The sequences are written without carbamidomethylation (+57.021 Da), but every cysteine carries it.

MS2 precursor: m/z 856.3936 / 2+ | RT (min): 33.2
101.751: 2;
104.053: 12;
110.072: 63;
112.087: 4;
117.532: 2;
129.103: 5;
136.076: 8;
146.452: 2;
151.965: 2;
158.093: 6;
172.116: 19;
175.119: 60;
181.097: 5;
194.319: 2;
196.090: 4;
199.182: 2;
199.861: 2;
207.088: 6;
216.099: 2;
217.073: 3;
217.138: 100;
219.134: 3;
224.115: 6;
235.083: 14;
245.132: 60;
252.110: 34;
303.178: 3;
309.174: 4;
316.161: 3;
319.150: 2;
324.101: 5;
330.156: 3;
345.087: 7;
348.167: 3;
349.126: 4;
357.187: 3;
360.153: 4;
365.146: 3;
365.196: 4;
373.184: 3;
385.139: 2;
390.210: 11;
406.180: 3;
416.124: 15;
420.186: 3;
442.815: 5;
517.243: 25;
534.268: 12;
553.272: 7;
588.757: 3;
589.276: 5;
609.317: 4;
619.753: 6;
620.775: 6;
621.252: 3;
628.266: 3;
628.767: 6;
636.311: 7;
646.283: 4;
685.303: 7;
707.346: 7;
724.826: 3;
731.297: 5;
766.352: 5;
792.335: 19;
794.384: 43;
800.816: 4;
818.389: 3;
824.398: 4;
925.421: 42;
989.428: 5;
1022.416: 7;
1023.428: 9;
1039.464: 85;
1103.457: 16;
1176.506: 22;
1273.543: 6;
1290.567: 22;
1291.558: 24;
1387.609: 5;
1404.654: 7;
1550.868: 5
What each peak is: 175.12 (y1 +R), 303.18 (y2 +Q), 390.21 (y3 +S), 553.27 (y4 +Y), 989.43 (y8), 1103.46 (y9 +N), 245.13 (b2 +MI), 609.32 (b5 +INH), 158.09 (y1-NH3), 373.18 (y3-NH3), 925.42 (y8-CH4SO), 1039.46 (y9-CH4SO), 1290.57 (y11-CH4SO), 217.14 (a2), 365.20 (int. INH), 104.05 (imm. M), 110.07 (imm. H), 112.09 (imm. R-NH3), 136.08 (imm. Y)
First choice: MIINHNM[+15.9949]SAMYSQR
P(correct): 85%
Runners-up: MIINHNMSAM[+15.9949]YSQR, 15%
Localization is not certain.
Formula: C70H114N22O22S3
Calculated mass: 1710.7640 Da
Error: +5.0 ppm
Share of listed intensity explained: 53%
Cleavages seen: 7 of 13
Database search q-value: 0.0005
From protein: Flagellin (HMPREF9195_00385, A0AA87NND2)
Position in protein: 1-14
Observed mass: 1710.773 Da
Residues whose order the peaks leave open: M1-I2, I3-H5, M7-M10

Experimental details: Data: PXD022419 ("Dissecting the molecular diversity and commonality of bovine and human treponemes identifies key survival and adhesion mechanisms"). Experimental condition: organism: Treponema sp. T19; material: cell pellet. The proteins underwent trypsin digestion. Instrument used: Q Exactive.